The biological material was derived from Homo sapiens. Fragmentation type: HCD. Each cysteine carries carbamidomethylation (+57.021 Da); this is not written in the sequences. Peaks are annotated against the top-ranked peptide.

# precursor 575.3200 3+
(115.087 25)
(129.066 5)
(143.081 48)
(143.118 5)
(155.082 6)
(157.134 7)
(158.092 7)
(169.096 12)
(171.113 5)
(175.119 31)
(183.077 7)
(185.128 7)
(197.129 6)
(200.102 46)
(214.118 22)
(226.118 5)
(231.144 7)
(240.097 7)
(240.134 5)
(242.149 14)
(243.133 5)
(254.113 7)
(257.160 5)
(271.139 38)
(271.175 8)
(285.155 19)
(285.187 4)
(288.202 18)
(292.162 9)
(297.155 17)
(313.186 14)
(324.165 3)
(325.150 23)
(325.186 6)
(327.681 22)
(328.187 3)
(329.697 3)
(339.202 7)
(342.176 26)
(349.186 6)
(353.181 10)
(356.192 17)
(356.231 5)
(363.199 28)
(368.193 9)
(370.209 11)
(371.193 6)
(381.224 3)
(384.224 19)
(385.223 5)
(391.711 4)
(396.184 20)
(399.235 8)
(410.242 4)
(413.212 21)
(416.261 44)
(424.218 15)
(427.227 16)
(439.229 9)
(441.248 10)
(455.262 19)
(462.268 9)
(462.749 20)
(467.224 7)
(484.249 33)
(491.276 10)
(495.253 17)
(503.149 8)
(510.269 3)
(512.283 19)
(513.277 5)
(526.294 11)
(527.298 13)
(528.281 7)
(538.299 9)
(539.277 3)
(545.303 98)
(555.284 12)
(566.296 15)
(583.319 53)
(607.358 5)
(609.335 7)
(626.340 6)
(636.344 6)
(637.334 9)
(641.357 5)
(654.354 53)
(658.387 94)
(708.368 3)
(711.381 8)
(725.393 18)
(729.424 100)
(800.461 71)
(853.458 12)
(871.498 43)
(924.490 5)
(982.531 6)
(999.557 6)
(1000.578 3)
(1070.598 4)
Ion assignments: 175.119 y1, 288.202 y2, 416.261 y3, 545.303 y4, 658.387 y5, 329.697 y5++, 729.424 y6, 800.461 y7, 871.498 y8, 999.557 y9, 1070.598 y10, 143.081 b2, 214.118 b3, 342.176 b4, 413.212 b5, 484.249 b6, 583.319 b7, 654.354 b8, 725.393 b9, 853.458 b10, 924.490 b11, 158.092 y1-NH3, 271.175 y2-NH3, 399.235 y3-NH3, 527.298 y4-H2O, 528.281 y4-NH3, 641.357 y5-NH3, 982.531 y9-NH3, 491.276 y9-H2O++, 324.165 b4-H2O, 325.150 b4-NH3, 396.184 b5-NH3, 467.224 b6-NH3, 566.296 b7-NH3, 636.344 b8-H2O, 637.334 b8-NH3, 708.368 b9-NH3, 115.087 a2, 143.118 int. AV-CO, 157.134 int. AL-CO, 171.113 int. AV, 185.128 int. AL, 200.102 int. AQ, 242.149 int. QL, 243.133 int. LE, 271.139 int. AAQ, 313.186 int. AAVA, 353.181 int. LEQ-H2O, 370.209 int. QAAV, 371.193 int. LEQ
Best hit: AAAQAAVAAQAAALEQLR (high)
Formula: C73H126N24O24
Monoisotopic mass: 1722.9377 Da
Mass error: +0.3 ppm
Bond coverage: 16 of 17
Protein match: AT-rich interactive domain-containing protein 3A (ARID3A, Q99856)
Organism: Homo sapiens
Observed mass: 1722.938 Da
Order taken from the database: none